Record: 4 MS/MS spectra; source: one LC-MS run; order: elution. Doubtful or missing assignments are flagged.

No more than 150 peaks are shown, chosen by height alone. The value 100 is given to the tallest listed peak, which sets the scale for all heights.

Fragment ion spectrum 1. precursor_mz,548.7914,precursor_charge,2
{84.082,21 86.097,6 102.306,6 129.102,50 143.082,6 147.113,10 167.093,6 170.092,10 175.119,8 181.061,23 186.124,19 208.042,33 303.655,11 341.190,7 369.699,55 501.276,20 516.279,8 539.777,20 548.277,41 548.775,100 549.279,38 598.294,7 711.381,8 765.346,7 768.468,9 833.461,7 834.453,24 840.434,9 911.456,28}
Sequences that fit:
* GKAELDAAH(+57.02)K | 70%
Fragment assignments:
Imm-K-NH3 84.082
Imm-L/I 86.097
y1-H2O 129.102
int(AA) 143.082
y1 147.113
b2 186.124
y2 341.190
b8-H2O^2 369.699
p-H2O^2 539.777
y5 598.294
y6 711.381
y7 840.434
y8 911.456

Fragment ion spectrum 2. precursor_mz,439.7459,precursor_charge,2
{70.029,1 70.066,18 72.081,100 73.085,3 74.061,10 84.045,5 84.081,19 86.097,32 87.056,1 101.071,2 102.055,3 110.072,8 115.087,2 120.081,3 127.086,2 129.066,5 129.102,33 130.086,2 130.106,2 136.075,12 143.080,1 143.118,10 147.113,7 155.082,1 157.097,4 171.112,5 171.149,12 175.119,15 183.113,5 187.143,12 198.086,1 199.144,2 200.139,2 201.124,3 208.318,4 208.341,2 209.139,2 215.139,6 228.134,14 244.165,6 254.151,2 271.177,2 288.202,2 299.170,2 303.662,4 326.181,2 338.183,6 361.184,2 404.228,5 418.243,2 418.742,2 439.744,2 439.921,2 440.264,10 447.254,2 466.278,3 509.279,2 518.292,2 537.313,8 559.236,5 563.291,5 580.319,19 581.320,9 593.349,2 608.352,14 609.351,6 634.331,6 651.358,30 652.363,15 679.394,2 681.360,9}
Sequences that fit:
* AGVAAK(+43.01)YR | 80%
Fragment assignments:
Imm-V 72.081
Imm-V M+1 73.085
a2 101.071
int(AA-CO) 115.087
b2 129.066
int(GV-CO) 129.102
int(GV-CO) M+1 130.106
Imm-Y 136.075
int(AA) 143.080
int(VA-CO) 143.118
int(GV) 157.097
int(VA) 171.112
y1 175.119
a3 200.139
b3 228.134
a4 271.177
b4 299.170
y5^2 326.181
y2 338.183
y7^2 404.228
p^2 439.744
y3 509.279
y4-NH3 563.291
y4 580.319
y4 M+1 581.320
y5-NH3 634.331
y5 651.358
y5 M+1 652.363

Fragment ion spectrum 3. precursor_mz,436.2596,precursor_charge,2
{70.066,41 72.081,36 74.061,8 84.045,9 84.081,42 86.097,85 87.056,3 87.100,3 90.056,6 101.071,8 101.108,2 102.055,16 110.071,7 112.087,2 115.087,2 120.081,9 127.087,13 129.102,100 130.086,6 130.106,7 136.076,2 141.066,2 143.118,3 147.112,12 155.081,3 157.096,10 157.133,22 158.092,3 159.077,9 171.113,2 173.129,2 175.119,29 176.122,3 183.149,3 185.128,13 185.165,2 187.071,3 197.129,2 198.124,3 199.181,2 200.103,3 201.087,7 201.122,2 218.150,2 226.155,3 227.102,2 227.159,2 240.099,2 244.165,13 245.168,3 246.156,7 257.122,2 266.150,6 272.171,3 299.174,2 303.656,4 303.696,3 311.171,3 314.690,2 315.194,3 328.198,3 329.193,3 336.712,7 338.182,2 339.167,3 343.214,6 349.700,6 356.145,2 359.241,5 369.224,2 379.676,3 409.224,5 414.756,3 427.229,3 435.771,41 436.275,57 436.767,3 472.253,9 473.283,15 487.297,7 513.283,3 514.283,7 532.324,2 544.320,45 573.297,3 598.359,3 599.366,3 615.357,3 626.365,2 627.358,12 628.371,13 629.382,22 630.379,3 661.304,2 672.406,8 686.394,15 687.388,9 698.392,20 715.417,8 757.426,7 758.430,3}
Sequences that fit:
* GVK(+43.01)ANLAR | 70%
* (+43.01)-GVKANLAR | 15%
Fragment assignments for the first candidate:
Imm-V 72.081
Imm-L/I 86.097
Imm-N 87.056
Imm-L/I M+1 87.100
Imm-R-NH3 112.087
a2 129.102
a2 M+1 130.106
b2 157.096
int(LA-CO) 157.133
y1-NH3 158.092
y1 175.119
y1 M+1 176.122
int(LA) 185.128
y2 246.156
int(ANL) 299.174
b3-NH3 311.171
b3 328.198
y6-NH3^2 349.700
y3 359.241
y4 473.283
b5 513.283
y5 544.320
b6 626.365
y6-NH3 698.392
y6 715.417

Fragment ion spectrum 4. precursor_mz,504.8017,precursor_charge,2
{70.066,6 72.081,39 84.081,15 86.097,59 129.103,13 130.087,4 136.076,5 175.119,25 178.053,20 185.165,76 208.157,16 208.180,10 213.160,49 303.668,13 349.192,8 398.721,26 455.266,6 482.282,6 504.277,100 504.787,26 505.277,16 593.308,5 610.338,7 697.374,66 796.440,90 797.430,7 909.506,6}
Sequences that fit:
* VIVSQLH(+57.02)R | 75%
Fragment assignments:
Imm-V 72.081
Imm-L/I 86.097
y1 175.119
a2 185.165
b2 213.160
y5^2 349.192
y6^2 398.721
y7^2 455.266
y3 482.282
y4-NH3 593.308
y4 610.338
y5 697.374
y6 796.440

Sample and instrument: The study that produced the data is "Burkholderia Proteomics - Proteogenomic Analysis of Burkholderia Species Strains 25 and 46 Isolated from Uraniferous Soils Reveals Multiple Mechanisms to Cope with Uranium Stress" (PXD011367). The sample derives from Burkholderia sp. H5.7(2011). Cell pellets lysed in SDS buffer with freeze-thaw and bead beating; SDS-PAGE lanes cut into four sections, in-gel trypsin digestion; nanoLC C18 60 min gradient, Q Exactive HF data-dependent MS/MS; three technical replicates. Experimental condition: strain: SRS-46; genome: SAMN08567954; material: cells; treatment: uranyl nitrate; dose: 1000 µM uranium; time: 1 day; medium: 4 M medium with 0.04% yeast extract. enzyme=trypsin.